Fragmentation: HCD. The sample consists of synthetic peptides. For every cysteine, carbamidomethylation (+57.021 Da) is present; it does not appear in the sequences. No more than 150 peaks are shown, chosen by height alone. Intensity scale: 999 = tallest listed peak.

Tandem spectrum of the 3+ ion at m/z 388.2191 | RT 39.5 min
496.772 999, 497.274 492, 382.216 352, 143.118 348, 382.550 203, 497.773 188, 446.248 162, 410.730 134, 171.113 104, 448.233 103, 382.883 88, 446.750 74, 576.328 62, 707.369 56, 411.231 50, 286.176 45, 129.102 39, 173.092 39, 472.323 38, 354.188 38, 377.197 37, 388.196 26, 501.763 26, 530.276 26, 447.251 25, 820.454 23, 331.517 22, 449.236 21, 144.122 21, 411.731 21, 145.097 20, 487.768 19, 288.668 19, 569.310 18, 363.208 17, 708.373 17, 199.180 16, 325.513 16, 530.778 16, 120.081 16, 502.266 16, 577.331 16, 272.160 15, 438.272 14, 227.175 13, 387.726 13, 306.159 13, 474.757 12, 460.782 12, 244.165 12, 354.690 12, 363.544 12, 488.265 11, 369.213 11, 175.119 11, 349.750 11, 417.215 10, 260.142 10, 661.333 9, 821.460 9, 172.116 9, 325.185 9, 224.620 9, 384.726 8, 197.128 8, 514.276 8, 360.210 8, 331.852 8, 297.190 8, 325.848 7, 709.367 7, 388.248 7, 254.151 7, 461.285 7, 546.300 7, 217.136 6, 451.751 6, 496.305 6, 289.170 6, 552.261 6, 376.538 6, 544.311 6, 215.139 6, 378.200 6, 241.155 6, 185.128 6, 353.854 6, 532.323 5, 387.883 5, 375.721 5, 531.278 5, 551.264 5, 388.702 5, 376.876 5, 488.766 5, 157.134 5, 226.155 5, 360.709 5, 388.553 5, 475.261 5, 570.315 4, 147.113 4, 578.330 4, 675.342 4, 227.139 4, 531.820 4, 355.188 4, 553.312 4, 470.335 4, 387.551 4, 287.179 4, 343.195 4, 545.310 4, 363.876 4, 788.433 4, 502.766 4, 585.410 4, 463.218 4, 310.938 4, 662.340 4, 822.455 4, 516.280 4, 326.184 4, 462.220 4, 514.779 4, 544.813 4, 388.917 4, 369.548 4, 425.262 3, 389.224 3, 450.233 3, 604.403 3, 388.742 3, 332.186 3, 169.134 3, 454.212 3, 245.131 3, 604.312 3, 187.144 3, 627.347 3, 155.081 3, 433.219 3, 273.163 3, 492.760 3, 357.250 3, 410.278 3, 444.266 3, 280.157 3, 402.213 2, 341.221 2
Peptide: GLTALMKAAMR
Probability: 0.99
PTMs: none; Share of listed intensity explained: 87%; Precursor neutral mass: 1161.635 Da; Order taken from the database: none
Peak annotations: 496.772 -> y(9) 2+, 497.274 -> y(9) 2+ 13C, 382.216 -> precursor-H2O 3+, 143.118 -> a(2), 382.550 -> precursor-H2O 3+ 13C, 497.773 -> y(9) 2+ 13C2, 446.248 -> y(8) 2+, 410.730 -> y(7) 2+, 171.113 -> b(2), 448.233 -> y(4), 382.883 -> precursor-H2O 3+ 13C2, 446.750 -> y(8) 2+ 13C, 576.328 -> y(5), 707.369 -> y(6), 411.231 -> y(7) 2+ 13C, 286.176 -> int. LTA, 173.092 -> int. TA, 354.188 -> y(6) 2+, 377.197 -> y(3), 447.251 -> y(8) 2+ 13C2, 820.454 -> y(7), 331.517 -> y(9) 3+, 449.236 -> y(4) 13C, 144.122 -> a(2) 13C, 411.731 -> y(7) 2+ 13C2, 145.097 -> int. TA-CO, 487.768 -> y(9)-H2O 2+, 288.668 -> y(5) 2+, 569.310 -> b(6)-H2O, 708.373 -> y(6) 13C, 577.331 -> y(5) 13C, 272.160 -> b(3), 438.272 -> b(5)-H2O, 306.159 -> y(2), 244.165 -> a(3), 354.690 -> y(6) 2+ 13C, 488.265 -> y(9)-H2O 2+ 13C, 369.213 -> y(10) 3+, 175.119 -> y(1), 417.215 -> int. TALM, 260.142 -> int. MK, 821.460 -> y(7) 13C, 172.116 -> b(2) 13C, 325.185 -> b(4)-H2O, 224.620 -> y(4) 2+, 384.726 -> b(8)-H2O 2+, 197.128 -> int. LT-H2O, 331.852 -> y(9) 3+ 13C, 254.151 -> b(3)-H2O, 217.136 -> int. LM-CO, 289.170 -> y(5) 2+ 13C, 544.311 -> y(10)-H2O 2+, 215.139 -> int. LT, 378.200 -> y(3) 13C, 185.128 -> int. AL, 488.766 -> y(9)-H2O 2+ 13C2, 157.134 -> int. AL-CO, 570.315 -> b(6)-H2O 13C, 578.330 -> y(5) 13C2, 355.188 -> y(6) 2+ 13C2, 553.312 -> y(10) 2+, 287.179 -> int. LTA 13C, 343.195 -> b(4), 545.310 -> y(10)-H2O 2+ 13C2, 544.813 -> y(10)-H2O 2+ 13C, 369.548 -> y(10) 3+ 13C, 332.186 -> y(9) 3+ 13C2, 245.131 -> int. LM, 187.144 -> int. LT-CO, 155.081 -> int. TA-H2O, 273.163 -> b(3) 13C, 444.266 -> int. ALMK, 280.157 -> y(5)-NH3 2+, 402.213 -> y(7)-NH3 2+